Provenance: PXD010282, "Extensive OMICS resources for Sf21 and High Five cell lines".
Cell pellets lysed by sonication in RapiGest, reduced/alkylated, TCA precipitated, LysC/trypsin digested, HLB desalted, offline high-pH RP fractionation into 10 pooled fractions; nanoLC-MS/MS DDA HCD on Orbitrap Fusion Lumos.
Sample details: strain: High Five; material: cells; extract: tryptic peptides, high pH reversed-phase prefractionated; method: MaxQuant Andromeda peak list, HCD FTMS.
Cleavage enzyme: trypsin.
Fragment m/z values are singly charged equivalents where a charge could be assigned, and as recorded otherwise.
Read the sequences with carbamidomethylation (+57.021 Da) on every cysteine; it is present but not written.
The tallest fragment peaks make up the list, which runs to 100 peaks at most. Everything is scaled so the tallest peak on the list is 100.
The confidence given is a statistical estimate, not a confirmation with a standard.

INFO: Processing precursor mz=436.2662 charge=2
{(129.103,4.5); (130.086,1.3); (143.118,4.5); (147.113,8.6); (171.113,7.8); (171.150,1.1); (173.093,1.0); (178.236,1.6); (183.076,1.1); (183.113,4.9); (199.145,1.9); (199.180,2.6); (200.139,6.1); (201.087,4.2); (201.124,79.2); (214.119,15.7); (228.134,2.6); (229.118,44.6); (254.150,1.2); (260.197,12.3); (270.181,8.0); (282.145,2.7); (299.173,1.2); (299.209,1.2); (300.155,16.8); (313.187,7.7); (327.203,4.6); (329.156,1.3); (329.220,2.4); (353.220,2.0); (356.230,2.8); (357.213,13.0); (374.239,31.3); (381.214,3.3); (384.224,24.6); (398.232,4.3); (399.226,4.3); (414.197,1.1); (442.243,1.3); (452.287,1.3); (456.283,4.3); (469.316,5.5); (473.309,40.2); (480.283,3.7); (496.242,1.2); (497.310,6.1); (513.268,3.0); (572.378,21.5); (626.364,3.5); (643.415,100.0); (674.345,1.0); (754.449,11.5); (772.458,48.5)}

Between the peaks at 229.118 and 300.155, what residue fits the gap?
Gap of 71.037 observed, consistent with residue mass 71.037 for alanine (A).

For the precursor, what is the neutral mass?
That works out to 870.518 Da: (m/z − 1.00728) × 2.

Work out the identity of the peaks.
147.113 [y1]; 260.197 [y2]; 374.239 [y3]; 473.309 [y4]; 572.378 [y5]; 643.415 [y6]; 772.458 [y7]; 229.118 [b2]; 300.155 [b3]; 399.226 [b4]; 129.103 [y1-18]; 130.086 [y1-17]; 356.230 [y3-18]; 357.213 [y3-17]; 456.283 [y4-17]; 754.449 [y7-18]; 282.145 [b3-18]; 381.214 [b4-18]; 480.283 [b5-18]; 201.124 [a2]; 143.118 [internal-AV-28]; 171.113 [internal-AV]; 171.150 [internal-VV-28]; 173.093 [internal-EA-28]; 183.076 [internal-EA-18]; 199.145 [internal-VV]; 200.139 [internal-NI-28]; 201.087 [internal-EA]; 214.119 [internal-VN]; 228.134 [internal-NI]; 270.181 [internal-AVV]; 313.187 [internal-VVN]; 327.203 [internal-VNI]; 384.224 [internal-AVVN]

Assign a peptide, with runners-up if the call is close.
{"VEAVVNIK": 0.99}

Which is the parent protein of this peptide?
Cell division cycle and apoptosis regulator protein 1 (LOC118268117, A0A9R0D306, Spodoptera frugiperda), residues 1063 to 1070 (not unique: other genes encoding it, 2).